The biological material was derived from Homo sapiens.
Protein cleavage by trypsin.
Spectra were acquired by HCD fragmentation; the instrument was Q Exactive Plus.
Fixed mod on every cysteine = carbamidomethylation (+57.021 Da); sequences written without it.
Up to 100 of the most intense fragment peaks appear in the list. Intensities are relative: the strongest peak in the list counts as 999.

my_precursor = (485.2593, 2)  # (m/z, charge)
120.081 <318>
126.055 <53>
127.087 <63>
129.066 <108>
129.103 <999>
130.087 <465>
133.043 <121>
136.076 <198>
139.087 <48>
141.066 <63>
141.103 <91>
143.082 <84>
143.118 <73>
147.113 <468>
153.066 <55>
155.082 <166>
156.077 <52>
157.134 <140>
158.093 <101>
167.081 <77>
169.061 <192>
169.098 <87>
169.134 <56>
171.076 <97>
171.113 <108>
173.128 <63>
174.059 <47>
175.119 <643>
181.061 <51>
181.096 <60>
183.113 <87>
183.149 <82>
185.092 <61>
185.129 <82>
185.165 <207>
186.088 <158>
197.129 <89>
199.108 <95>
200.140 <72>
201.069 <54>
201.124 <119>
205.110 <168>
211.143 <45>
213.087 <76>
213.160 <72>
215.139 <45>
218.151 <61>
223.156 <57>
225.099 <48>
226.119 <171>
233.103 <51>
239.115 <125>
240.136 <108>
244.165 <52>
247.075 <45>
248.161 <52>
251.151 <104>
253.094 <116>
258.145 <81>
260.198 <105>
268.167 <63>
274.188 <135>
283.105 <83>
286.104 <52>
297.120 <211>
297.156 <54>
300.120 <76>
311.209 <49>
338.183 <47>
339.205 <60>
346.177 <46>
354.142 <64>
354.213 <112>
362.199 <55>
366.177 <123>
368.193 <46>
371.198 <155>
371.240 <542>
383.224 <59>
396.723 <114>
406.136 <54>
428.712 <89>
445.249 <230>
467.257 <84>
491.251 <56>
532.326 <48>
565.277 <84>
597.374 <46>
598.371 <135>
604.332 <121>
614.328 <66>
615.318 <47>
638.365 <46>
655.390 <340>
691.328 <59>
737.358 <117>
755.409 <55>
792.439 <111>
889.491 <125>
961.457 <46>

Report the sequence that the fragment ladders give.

The precursor ion at m/z 485.2593 carries charge 2+, so its neutral mass is 968.504 Da.

Starting from water plus a proton (19.018), the y series reads from the C-terminus:
y1 147.113: +128.095 = K
y2 248.161: +101.048 = T
y3 362.199: +114.038 = N
y4 491.251: +129.052 = E
y5 604.332: +113.081 = L/I
From the end of the y ladder to the whole peptide (MH+): 365.18 = residues left unassigned

That gives {365.18}LENTK; these steps do not settle the rest. L is written for L/I.

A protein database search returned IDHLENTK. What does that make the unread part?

365.18 Da is IDH, whose residues add up to 365.170.
Total: 968.493 Da calculated, 968.504 Da from the precursor.

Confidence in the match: 90%
Lower-ranked matches: EGQGNLPVR - 5%
Ion assignments for the first candidate:
129.103,y1-18
147.113,y1
130.087,y1-17
371.198,y6^2
366.177,b3
604.332,y5
201.124,a2
240.136,b4^2
428.712,y7^2
491.251,y4
362.199,y3
248.161,y2
338.183,a3